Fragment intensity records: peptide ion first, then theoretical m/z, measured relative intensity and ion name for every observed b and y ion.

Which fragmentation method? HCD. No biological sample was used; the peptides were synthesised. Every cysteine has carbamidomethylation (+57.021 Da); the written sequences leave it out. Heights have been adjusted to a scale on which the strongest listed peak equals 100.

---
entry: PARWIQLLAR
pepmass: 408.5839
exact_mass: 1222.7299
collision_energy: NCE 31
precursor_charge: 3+
mz: [169.097, 175.119, 180.124, 236.666, 246.156, 256.142, 312.684, 325.198, 359.240, 376.714, 433.256, 472.324, 511.278, 528.327, 563.846, 600.383, 624.362, 713.467, 752.420, 865.504, 899.546]
intensity: [3, 29, 2, 2, 28, 13, 7, 17, 65, 27, 3, 77, 23, 20, 100, 34, 32, 3, 17, 3, 3]
ion: ["b2", "y1", "y3²⁺", "y4²⁺", "y2", "b4²⁺", "b5²⁺", "b3", "y3", "b6²⁺", "b7²⁺", "y4", "b4", "y8²⁺", "y9²⁺", "y5", "b5", "y6", "b6", "b7", "y7"]

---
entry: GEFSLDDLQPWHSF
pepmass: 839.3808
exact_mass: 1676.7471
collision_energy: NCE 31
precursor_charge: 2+
mz: [187.071, 253.118, 334.140, 390.177, 576.257, 673.309, 764.310, 801.368, 877.394, 914.452, 1029.479, 1144.506, 1257.590, 1344.622]
intensity: [22, 5, 14, 45, 7, 100, 5, 7, 4, 7, 11, 28, 13, 14]
ion: ["b2", "y2", "b3", "y3", "y4", "y5", "b7", "y6", "b8", "y7", "y8", "y9", "y10", "y11"]

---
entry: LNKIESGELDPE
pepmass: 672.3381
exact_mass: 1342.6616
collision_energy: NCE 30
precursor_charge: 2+
mz: [148.060, 228.134, 245.113, 356.229, 360.140, 469.313, 598.356, 685.388, 742.409, 871.452, 984.536, 1099.563]
intensity: [2, 2, 100, 4, 9, 8, 7, 3, 1, 5, 4, 26]
ion: ["y1", "b2", "y2", "b3", "y3", "b4", "b5", "b6", "b7", "b8", "b9", "b10"]